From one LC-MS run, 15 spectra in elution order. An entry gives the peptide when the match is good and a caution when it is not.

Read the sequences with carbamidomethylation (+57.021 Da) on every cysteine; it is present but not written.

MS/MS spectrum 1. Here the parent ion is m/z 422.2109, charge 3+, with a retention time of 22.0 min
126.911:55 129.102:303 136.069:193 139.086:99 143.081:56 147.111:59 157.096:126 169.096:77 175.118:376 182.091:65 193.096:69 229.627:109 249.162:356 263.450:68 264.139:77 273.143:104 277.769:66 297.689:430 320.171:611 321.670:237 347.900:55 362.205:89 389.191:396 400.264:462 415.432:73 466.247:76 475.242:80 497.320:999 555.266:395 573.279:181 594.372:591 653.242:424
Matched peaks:
m/z 175.118: y1+
m/z 249.162: y4++
m/z 297.689: y5++
m/z 320.171: b2+
m/z 389.191: b3-H3PO4+
m/z 400.264: y3+
m/z 497.320: y4+
m/z 573.279: b5-H3PO4+
m/z 594.372: y5+
m/z 653.242: b5-H2O+
Top candidate: RYS(ph)PSPPPKR
Estimated confidence: 0.95
Modified residues: phosphorylation on S3; Precursor error: -1.3 ppm; Matched intensity: 66%; Bonds covered: 5 of 9; Observed mass: 1263.611 Da

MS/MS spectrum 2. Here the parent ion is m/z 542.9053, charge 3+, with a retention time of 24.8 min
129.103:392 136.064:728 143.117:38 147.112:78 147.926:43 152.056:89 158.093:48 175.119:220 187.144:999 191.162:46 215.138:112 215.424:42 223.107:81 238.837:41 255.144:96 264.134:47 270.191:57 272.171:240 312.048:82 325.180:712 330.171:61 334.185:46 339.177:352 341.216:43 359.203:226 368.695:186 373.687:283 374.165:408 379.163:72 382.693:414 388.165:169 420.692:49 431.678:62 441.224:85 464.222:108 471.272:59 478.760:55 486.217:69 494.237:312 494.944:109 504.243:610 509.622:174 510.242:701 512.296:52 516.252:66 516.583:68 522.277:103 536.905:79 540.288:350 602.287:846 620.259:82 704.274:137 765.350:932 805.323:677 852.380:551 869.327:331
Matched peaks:
m/z 158.093: y1-NH3+
m/z 175.119: y1+
m/z 255.144: y2-NH3+
m/z 264.134: y5-H2O++
m/z 270.191: b2+
m/z 272.171: y2+
m/z 339.177: b7-H3PO4++
m/z 359.203: y3+
m/z 379.163: b7-H2O++
m/z 382.693: b8-H3PO4++
m/z 388.165: b7++
m/z 431.678: b8++
m/z 464.222: b9-H3PO4++
m/z 471.272: b5+
m/z 486.217: y9-H2O++
m/z 510.242: parent-H3PO4+++
m/z 536.905: parent-H2O+++
m/z 540.288: b6-H3PO4+
m/z 602.287: y6+
m/z 620.259: b6-H2O+
m/z 765.350: y7+
m/z 852.380: y8+
Top candidate: RLSGGS(ph)HSYGGESPR
Estimated confidence: 0.60
Alternative assignments: RLS(ph)GGSHSYGGESPR [0.40]
Too few site-determining ions to place the modification firmly.
Observed mass: 1625.694 Da

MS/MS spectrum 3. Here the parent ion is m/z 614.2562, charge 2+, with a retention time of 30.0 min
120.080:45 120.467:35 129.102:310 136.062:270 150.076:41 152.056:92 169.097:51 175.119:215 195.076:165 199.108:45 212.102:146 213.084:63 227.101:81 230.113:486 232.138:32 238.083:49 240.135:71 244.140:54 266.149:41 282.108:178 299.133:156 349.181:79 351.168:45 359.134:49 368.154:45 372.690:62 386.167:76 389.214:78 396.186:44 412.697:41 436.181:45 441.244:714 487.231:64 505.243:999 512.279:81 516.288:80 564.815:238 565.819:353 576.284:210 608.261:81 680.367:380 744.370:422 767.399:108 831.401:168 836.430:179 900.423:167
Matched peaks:
m/z 129.102: y1-H2O+
m/z 169.097: internal PA
m/z 212.102: b2-H2O+
m/z 213.084: b2-NH3+
m/z 230.113: b2+
m/z 240.135: internal PAA
m/z 299.133: b3-H3PO4+
m/z 351.168: y3+
m/z 372.690: y8++
m/z 386.167: b4-H3PO4+
m/z 441.244: y5-CH4SO+
m/z 505.243: y5+
m/z 512.279: y6-CH4SO+
m/z 576.284: y6+
m/z 680.367: y8-CH4SO+
m/z 744.370: y8+
m/z 767.399: y9-CH4SO+
m/z 831.401: y9+
m/z 900.423: y10-H3PO4+
Top candidate: TQS(ph)SPAAPGGM(ox)K
Estimated confidence: 0.95
Modified residues: phosphorylation on S3 and oxidation on M11; Precursor error: -2.0 ppm; Matched intensity: 63%; Bonds covered: 6 of 11; Observed mass: 1226.498 Da

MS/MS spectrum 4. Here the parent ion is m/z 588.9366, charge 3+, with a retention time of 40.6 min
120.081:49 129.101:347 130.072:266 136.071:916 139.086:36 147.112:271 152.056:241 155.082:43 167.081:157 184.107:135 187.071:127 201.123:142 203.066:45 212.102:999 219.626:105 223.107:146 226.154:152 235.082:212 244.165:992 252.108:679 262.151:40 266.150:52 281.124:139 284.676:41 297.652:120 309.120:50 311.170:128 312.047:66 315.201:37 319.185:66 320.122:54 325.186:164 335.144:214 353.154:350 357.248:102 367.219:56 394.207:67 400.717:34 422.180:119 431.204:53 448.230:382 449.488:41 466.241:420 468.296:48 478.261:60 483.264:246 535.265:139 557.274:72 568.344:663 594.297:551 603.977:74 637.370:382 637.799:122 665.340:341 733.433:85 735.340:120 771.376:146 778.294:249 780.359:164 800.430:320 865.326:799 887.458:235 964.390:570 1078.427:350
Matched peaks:
m/z 129.101: y1-H2O+
m/z 147.112: y1+
m/z 184.107: internal PN-CO
m/z 187.071: internal AD
m/z 203.066: internal DS
m/z 212.102: internal PN
m/z 226.154: y2-H2O+
m/z 235.082: b2-NH3+
m/z 244.165: y2+
m/z 252.108: b2+
m/z 284.676: y5++
m/z 297.652: b5++
m/z 319.185: y6-H3PO4++
m/z 325.186: internal PNL
m/z 335.144: b3-H2O+
m/z 353.154: b3+
m/z 357.248: y3+
m/z 400.717: y7-H3PO4++
m/z 448.230: b4-H2O+
m/z 466.241: b4+
m/z 568.344: y5+
m/z 594.297: b5+
m/z 637.370: y6-H3PO4+
m/z 665.340: b6+
m/z 735.340: y6+
m/z 780.359: b7+
m/z 800.430: y7-H3PO4+
m/z 887.458: y8-H3PO4+
Top candidate: NHTLQADSYS(ph)PNLPK
Estimated confidence: 0.99
Modified residues: phosphorylation on S10; Precursor error: -0.0 ppm; Matched intensity: 59%; Bonds covered: 11 of 14; Observed mass: 1763.788 Da

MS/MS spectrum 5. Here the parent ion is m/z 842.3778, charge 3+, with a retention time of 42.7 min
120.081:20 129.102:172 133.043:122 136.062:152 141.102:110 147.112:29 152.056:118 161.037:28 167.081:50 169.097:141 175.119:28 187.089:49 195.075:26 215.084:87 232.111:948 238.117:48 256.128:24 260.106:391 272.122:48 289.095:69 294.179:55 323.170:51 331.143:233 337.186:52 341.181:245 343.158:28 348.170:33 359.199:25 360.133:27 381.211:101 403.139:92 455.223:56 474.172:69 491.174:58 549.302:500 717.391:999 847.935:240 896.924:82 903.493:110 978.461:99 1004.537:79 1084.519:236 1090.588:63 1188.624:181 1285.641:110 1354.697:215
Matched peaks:
m/z 120.081: immonium F
m/z 129.102: y1-H2O+
m/z 133.043: a1+
m/z 141.102: internal PA-CO
m/z 147.112: y1+
m/z 169.097: internal PA
m/z 232.111: a2+
m/z 238.117: internal PAS-H2O
m/z 256.128: internal PAS
m/z 260.106: b2+
m/z 289.095: internal CQ
m/z 294.179: y2+
m/z 331.143: b3+
m/z 337.186: internal PAPA
m/z 341.181: internal PDK
m/z 359.199: y7++
m/z 360.133: internal ACQ
m/z 381.211: y3+
m/z 403.139: internal CQN
m/z 455.223: internal NPDK
m/z 474.172: internal ACQN
m/z 491.174: b4+
m/z 549.302: y5+
m/z 717.391: y7+
m/z 847.935: y17-H3PO4++
m/z 896.924: y17++
m/z 903.493: y9+
m/z 1004.537: y10+
m/z 1084.519: y21-H3PO4++
m/z 1188.624: y12+
m/z 1354.697: y14-H3PO4+
Top candidate: CVACQNPDKPS(ph)PSTSVPAPASFK
Estimated confidence: 0.98
Modified residues: phosphorylation on S11; Precursor error: -0.5 ppm; Matched intensity: 86%; Bonds covered: 12 of 22; Observed mass: 2524.112 Da

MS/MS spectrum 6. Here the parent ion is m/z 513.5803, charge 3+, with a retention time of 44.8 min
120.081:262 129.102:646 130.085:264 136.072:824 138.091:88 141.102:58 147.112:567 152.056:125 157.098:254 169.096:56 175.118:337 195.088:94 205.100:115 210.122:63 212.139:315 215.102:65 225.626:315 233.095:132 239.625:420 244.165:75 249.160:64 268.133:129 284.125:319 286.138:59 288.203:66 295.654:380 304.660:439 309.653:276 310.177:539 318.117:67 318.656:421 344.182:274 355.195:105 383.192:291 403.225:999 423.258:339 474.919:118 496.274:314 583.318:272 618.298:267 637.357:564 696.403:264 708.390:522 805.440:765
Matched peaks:
m/z 129.102: y1-H2O+
m/z 130.085: y1-NH3+
m/z 141.102: internal PA-CO
m/z 147.112: y1+
m/z 169.096: internal PA
m/z 195.088: internal HG
m/z 215.102: internal DV
m/z 239.625: b5-H3PO4++
m/z 268.133: b6-H3PO4++
m/z 284.125: internal PAD
m/z 286.138: internal ADV
m/z 310.177: y2+
m/z 318.656: b7-H3PO4++
m/z 383.192: internal PADV
m/z 403.225: y7++
m/z 423.258: y3+
m/z 496.274: internal PADVL
m/z 637.357: y5+
m/z 708.390: y6+
m/z 805.440: y7+
Top candidate: GSIT(ph)HGTPADVLYK
Estimated confidence: 0.40
Alternative assignments: GS(ph)ITHGTPADVLYK [0.35]; GSITHGT(ph)PADVLYK [0.20]
Too few site-determining ions to place the modification firmly.
Observed mass: 1537.719 Da

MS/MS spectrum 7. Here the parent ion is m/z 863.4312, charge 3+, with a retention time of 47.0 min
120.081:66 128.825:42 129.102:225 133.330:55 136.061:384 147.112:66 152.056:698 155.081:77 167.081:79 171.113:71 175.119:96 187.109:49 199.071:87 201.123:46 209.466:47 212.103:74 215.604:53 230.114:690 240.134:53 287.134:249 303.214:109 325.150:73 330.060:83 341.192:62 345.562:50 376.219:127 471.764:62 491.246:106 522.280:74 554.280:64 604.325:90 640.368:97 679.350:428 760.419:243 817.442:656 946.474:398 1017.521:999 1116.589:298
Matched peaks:
m/z 129.102: y1-H2O+
m/z 147.112: y1+
m/z 167.081: b2-H3PO4+
m/z 171.113: internal VA
m/z 201.123: y2-NH3+
m/z 212.103: internal TQ-H2O
m/z 230.114: internal TQ
m/z 240.134: internal APA
m/z 287.134: internal TQG
m/z 376.219: y4+
m/z 491.246: y5+
m/z 604.325: y6+
m/z 679.350: b7-H3PO4+
m/z 760.419: y8+
m/z 817.442: y9+
m/z 1017.521: y11+
m/z 1116.589: y12+
Top candidate: S(ph)PRPTSAPAITQGQVAEGGVLDASAK
Estimated confidence: 0.45
Alternative assignments: SPRPTS(ph)APAITQGQVAEGGVLDASAK [0.30]; SPRPT(ph)SAPAITQGQVAEGGVLDASAK [0.10]
Too few site-determining ions to place the modification firmly.
Observed mass: 2587.272 Da

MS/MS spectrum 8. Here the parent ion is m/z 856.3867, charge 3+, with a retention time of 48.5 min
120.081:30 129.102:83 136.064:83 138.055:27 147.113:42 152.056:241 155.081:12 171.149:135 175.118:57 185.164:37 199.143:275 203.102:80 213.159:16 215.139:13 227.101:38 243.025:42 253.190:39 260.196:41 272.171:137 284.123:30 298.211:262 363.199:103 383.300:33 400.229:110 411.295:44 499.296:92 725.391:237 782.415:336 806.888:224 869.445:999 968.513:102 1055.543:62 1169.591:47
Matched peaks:
m/z 155.081: internal GP
m/z 171.149: a2+
m/z 175.118: y1+
m/z 185.164: internal VI-CO
m/z 199.143: b2+
m/z 213.159: internal VI
m/z 227.101: internal PE
m/z 272.171: y2+
m/z 284.123: internal GPE
m/z 298.211: b3+
m/z 363.199: y6++
m/z 383.300: a4+
m/z 400.229: y3+
m/z 411.295: b4+
m/z 499.296: y4+
m/z 725.391: y6+
m/z 782.415: y7+
m/z 869.445: y8+
m/z 968.513: y9+
m/z 1055.543: y10+
m/z 1169.591: y11+
Top candidate: VVVISSSEDS(ph)DAENSVSGPEVQPR
Estimated confidence: 0.30
Alternative assignments: VVVISS(ph)SEDSDAENSVSGPEVQPR [0.25]; VVVISSS(ph)EDSDAENSVSGPEVQPR [0.25]; VVVIS(ph)SSEDSDAENSVSGPEVQPR [0.20]
Too few site-determining ions to place the modification firmly.
Observed mass: 2566.138 Da

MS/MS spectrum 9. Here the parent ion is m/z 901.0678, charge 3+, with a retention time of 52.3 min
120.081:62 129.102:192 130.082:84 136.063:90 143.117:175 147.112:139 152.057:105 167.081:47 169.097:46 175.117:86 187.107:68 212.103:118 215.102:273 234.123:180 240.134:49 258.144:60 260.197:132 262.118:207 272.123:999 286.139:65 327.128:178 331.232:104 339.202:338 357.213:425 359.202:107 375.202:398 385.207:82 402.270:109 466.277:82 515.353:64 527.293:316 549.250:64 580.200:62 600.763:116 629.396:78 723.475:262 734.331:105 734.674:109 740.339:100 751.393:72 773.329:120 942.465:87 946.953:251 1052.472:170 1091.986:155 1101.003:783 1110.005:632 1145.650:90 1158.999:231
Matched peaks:
m/z 129.102: y1-H2O+
m/z 147.112: y1+
m/z 187.107: a2+
m/z 215.102: b2+
m/z 260.197: y2+
m/z 272.123: b3+
m/z 286.139: internal DGI
m/z 327.128: internal PND
m/z 331.232: y3+
m/z 357.213: a4+
m/z 385.207: b4+
m/z 402.270: y4+
m/z 515.353: y5+
m/z 629.396: y6+
m/z 946.953: y18-H3PO4++
m/z 1110.005: y21-H3PO4++
m/z 1145.650: y11+
m/z 1158.999: y21++
Top candidate: VDGIPNDSS(ph)DSEMEDKTTANLAALK
Estimated confidence: 0.25
Alternative assignments: VDGIPNDS(ph)SDSEMEDKTTANLAALK [0.25]; VDGIPNDSSDS(ph)EMEDKTTANLAALK [0.25]; VDGIPNDSSDSEMEDKT(ph)TANLAALK [0.05]
Too few site-determining ions to place the modification firmly.
Observed mass: 2700.182 Da

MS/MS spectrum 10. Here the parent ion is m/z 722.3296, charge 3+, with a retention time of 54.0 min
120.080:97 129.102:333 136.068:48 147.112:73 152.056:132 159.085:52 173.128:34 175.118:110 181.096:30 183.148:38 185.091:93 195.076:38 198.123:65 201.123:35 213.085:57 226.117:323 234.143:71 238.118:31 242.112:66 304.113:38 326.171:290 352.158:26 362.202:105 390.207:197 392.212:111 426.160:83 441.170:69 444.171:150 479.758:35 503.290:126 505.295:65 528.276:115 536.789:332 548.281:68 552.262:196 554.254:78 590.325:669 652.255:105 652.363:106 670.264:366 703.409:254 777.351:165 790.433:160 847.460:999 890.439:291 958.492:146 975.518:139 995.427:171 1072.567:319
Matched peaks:
m/z 173.128: internal SL-CO
m/z 175.118: y1+
m/z 185.091: internal DP-CO
m/z 198.123: internal PQ-CO
m/z 201.123: internal SL
m/z 213.085: internal DP
m/z 226.117: internal PQ
m/z 304.113: b3+
m/z 326.171: internal PLD
m/z 390.207: y3+
m/z 444.171: b5-H3PO4+
m/z 503.290: y4+
m/z 528.276: y10-NH3++
m/z 536.789: y10++
m/z 552.262: internal PEPLD
m/z 590.325: y5+
m/z 670.264: b7-H3PO4+
m/z 703.409: y6+
m/z 790.433: y7+
m/z 847.460: y8+
m/z 958.492: y9-NH3+
m/z 975.518: y9+
m/z 995.427: b10-H3PO4+
m/z 1072.567: y10+
Top candidate: SDTGT(ph)PEPLDPQGSLSLSQR
Estimated confidence: 0.90
Alternative assignments: S(ph)DTGTPEPLDPQGSLSLSQR [0.10]
Too few site-determining ions to place the modification firmly.
Modified residues: phosphorylation on T5; Precursor error: -0.7 ppm; Matched intensity: 70%; Bonds covered: 10 of 19; Observed mass: 2163.967 Da

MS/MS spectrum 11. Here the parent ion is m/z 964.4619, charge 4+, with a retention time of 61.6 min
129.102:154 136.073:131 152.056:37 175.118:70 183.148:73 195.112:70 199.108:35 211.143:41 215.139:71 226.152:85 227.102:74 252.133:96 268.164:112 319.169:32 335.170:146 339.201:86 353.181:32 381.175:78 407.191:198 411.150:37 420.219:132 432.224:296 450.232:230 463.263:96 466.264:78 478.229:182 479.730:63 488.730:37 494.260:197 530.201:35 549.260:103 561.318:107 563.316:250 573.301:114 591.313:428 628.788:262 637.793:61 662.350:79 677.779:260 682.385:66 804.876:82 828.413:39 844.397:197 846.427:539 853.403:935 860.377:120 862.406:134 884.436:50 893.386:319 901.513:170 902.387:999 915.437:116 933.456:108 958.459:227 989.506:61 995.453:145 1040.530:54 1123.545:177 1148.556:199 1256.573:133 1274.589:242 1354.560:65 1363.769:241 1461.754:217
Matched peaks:
m/z 175.118: y1+
m/z 183.148: internal LP-CO
m/z 195.112: internal PP
m/z 199.108: internal PT
m/z 211.143: internal LP
m/z 226.152: b2+
m/z 227.102: internal PE
m/z 252.133: internal PPG
m/z 268.164: internal PLG
m/z 319.169: y3+
m/z 339.201: internal PLGA
m/z 353.181: internal PPSA
m/z 381.175: internal PPDA
m/z 407.191: internal PPPD
m/z 420.219: y4+
m/z 450.232: internal PPPSA
m/z 463.263: b5-H3PO4+
m/z 466.264: internal PPSAL
m/z 478.229: internal PPPDA
m/z 494.260: internal PPDAL
m/z 530.201: internal PPGT(ph)P
m/z 549.260: y5+
m/z 563.316: internal PPPSAL
m/z 591.313: internal PPPDAL
m/z 628.788: y12-H3PO4++
m/z 662.350: y6+
m/z 677.779: y12++
m/z 682.385: b15-H3PO4++
m/z 804.876: y16-H3PO4++
m/z 828.413: y8-H2O+
m/z 846.427: y8+
m/z 853.403: y17-H3PO4++
m/z 893.386: y17-H2O++
m/z 902.387: y17++
m/z 915.437: y9-H3PO4+
m/z 1123.545: b11+
m/z 1148.556: y23-H3PO4++
m/z 1256.573: y12-H3PO4+
m/z 1354.560: y12+
m/z 1363.769: b15-H3PO4+
m/z 1461.754: b15+
Top candidate: KPPGT(ph)PPPSALPLGAPPPDALPPGPTPEDS(ph)PSLETGSR
Estimated confidence: 0.65
Alternative assignments: KPPGTPPPS(ph)ALPLGAPPPDALPPGPTPEDS(ph)PSLETGSR [0.20]
Too few site-determining ions to place the modification firmly.
Observed mass: 3853.818 Da

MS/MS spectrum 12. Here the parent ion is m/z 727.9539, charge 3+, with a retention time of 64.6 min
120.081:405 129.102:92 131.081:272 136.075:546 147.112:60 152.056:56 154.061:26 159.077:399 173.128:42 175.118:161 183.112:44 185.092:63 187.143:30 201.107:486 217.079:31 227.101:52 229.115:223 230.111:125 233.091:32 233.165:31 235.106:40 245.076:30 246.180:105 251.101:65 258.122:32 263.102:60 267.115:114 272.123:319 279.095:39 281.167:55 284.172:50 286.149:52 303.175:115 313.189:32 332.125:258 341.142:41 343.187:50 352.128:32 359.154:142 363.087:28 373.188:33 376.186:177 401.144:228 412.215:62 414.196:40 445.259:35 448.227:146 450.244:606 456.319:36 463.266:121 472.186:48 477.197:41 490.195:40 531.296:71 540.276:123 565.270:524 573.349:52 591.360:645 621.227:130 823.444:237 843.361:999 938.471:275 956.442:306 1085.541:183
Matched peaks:
m/z 120.081: immonium F
m/z 131.081: a2+
m/z 136.075: immonium Y
m/z 159.077: b2+
m/z 175.118: y1+
m/z 230.111: b3+
m/z 235.106: internal FD-CO
m/z 251.101: internal DY-CO
m/z 263.102: internal FD
m/z 272.123: internal AAE
m/z 279.095: internal DY
m/z 286.149: y2-NH3+
m/z 303.175: y2+
m/z 332.125: internal AEM
m/z 341.142: b4-H2O+
m/z 359.154: b4+
m/z 376.186: internal FDL
m/z 450.244: y3+
m/z 472.186: b5-H2O+
m/z 490.195: b5+
m/z 565.270: y4+
m/z 843.361: y6+
m/z 956.442: y7+
Top candidate: SAAEMYGSS(ph)FDLDYDFQR
Estimated confidence: 0.55
Alternative assignments: SAAEMYGS(ph)SFDLDYDFQR [0.30]; SAAEMY(ph)GSSFDLDYDFQR [0.10]
Too few site-determining ions to place the modification firmly.
Observed mass: 2180.840 Da

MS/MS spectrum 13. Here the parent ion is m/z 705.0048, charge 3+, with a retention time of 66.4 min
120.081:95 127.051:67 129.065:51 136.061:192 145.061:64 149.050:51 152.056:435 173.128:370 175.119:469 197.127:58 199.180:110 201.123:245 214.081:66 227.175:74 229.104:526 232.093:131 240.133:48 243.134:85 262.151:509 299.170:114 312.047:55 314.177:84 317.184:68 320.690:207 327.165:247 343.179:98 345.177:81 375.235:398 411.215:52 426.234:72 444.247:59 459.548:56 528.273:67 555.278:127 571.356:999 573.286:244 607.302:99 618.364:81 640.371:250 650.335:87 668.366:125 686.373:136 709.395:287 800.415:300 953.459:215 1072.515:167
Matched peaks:
m/z 127.051: b2-H2O+
m/z 129.065: internal AG
m/z 145.061: b2+
m/z 173.128: internal SI-CO
m/z 175.119: y1+
m/z 197.127: internal PV
m/z 199.180: internal LI-CO
m/z 201.123: internal SI
m/z 214.081: b3-H2O+
m/z 227.175: internal LI
m/z 232.093: b3+
m/z 243.134: internal EL
m/z 262.151: y2+
m/z 299.170: internal IAGG
m/z 317.184: a4+
m/z 320.690: y6-H3PO4++
m/z 327.165: b4-H2O+
m/z 345.177: b4+
m/z 375.235: y3+
m/z 426.234: b5-H2O+
m/z 444.247: b5+
m/z 555.278: b6-H2O+
m/z 571.356: y5+
m/z 573.286: b6+
m/z 668.366: b7-H2O+
m/z 686.373: b7+
m/z 800.415: y7-H3PO4+
Top candidate: SGSIVELIAGGGSSCS(ph)PVLSR
Estimated confidence: 0.99
Modified residues: phosphorylation on S16; Precursor error: +0.2 ppm; Matched intensity: 65%; Bonds covered: 10 of 20; Observed mass: 2111.993 Da

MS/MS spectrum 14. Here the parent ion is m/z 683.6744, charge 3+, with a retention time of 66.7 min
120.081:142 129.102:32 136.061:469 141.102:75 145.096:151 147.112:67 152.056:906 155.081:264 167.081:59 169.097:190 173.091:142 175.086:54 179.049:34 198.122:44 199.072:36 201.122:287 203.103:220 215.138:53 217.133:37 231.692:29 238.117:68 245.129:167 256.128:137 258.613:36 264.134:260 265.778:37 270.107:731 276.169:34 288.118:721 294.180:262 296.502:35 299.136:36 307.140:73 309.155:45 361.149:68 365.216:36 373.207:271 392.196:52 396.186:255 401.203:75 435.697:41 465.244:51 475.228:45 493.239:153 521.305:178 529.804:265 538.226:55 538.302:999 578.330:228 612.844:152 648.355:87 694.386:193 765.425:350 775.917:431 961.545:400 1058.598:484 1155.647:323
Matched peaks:
m/z 120.081: immonium F
m/z 129.102: y1-H2O+
m/z 141.102: internal PA-CO
m/z 145.096: a2+
m/z 147.112: y1+
m/z 155.081: b2-H2O+
m/z 169.097: internal PA
m/z 173.091: b2+
m/z 217.133: internal PF-CO
m/z 238.117: internal PAS-H2O
m/z 245.129: internal PF
m/z 256.128: internal PAS
m/z 270.107: b3-H2O+
m/z 276.169: y2-H2O+
m/z 288.118: b3+
m/z 294.180: y2+
m/z 365.216: internal PPVA
m/z 373.207: a4+
m/z 392.196: internal PFF
m/z 401.203: b4+
m/z 521.305: internal PPVAGV
m/z 529.804: y10++
m/z 538.302: y4+
m/z 578.330: y11++
m/z 612.844: y12-H3PO4++
m/z 648.355: y13-H3PO4++
m/z 694.386: y6+
m/z 765.425: y7+
m/z 775.917: y16-H3PO4++
m/z 961.545: y9+
m/z 1058.598: y10+
m/z 1155.647: y11+
Top candidate: ATDIPASAS(ph)PPPVAGVPFFK
Estimated confidence: 0.98
Modified residues: phosphorylation on S9; Precursor error: -0.3 ppm; Matched intensity: 70%; Bonds covered: 11 of 19; Observed mass: 2048.001 Da

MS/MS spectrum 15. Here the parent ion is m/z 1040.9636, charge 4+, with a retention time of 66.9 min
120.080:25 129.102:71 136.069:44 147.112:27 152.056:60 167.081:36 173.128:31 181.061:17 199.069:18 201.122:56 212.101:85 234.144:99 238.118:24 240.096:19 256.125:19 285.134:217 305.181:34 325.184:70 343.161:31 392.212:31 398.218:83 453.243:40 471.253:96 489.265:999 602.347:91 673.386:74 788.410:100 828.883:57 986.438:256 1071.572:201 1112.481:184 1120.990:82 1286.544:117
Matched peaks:
m/z 120.080: immonium F
m/z 129.102: y1-H2O+
m/z 147.112: y1+
m/z 173.128: internal SL-CO
m/z 201.122: internal SL
m/z 212.101: internal NP
m/z 234.144: y2+
m/z 285.134: b2+
m/z 305.181: y3+
m/z 325.184: internal PNL
m/z 343.161: internal PSAS
m/z 392.212: y4+
m/z 398.218: b3+
m/z 453.243: internal PNLQ
m/z 471.253: y5-H2O+
m/z 489.265: y5+
m/z 602.347: y6+
m/z 673.386: y7+
m/z 788.410: y8+
m/z 828.883: b13++
m/z 986.438: b16++
m/z 1071.572: y11-H3PO4+
m/z 1286.544: b10+
Top candidate: FHINWEDNTEKLEDAESS(ph)NPNLQSLLS(ph)TDALPSASK
Estimated confidence: 0.25
Alternative assignments: FHINWEDNTEKLEDAES(ph)SNPNLQSLLS(ph)TDALPSASK [0.20]; FHINWEDNTEKLEDAESSNPNLQS(ph)LLS(ph)TDALPSASK [0.20]; FHINWEDNTEKLEDAESS(ph)NPNLQSLLST(ph)DALPSASK [0.05]
Too few site-determining ions to place the modification firmly.
Observed mass: 4159.825 Da

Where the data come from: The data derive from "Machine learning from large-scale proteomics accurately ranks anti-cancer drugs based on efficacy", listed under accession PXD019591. The origin of the sample is Homo sapiens. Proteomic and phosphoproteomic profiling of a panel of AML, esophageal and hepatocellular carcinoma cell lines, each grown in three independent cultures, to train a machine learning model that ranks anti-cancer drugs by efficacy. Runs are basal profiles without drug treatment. Sample details: material: cancer cell line. The proteins underwent trypsin digestion. These spectra were measured on Q Exactive Plus.